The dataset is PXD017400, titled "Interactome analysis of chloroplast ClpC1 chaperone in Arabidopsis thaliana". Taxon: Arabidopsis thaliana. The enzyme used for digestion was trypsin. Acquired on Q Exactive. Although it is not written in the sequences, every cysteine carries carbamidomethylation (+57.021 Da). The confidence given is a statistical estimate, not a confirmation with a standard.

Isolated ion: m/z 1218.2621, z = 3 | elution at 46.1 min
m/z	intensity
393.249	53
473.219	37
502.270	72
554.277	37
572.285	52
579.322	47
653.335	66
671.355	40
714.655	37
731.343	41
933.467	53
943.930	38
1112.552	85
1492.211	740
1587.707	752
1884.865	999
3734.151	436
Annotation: 393.25: int VVPP, 473.22: b4+, 502.27: y6+, 554.28: b5-H2O+, 572.29: b5+, 653.34: b6-H2O+, 671.36: b6+, 731.34: y9+, 1587.71: y16+, 1884.87: y19+
Call: ANTWVVPPVVADSPSTFPSLPVEDETWGGDGGGVGR (toss-up)
Measured neutral mass: 3651.764 Da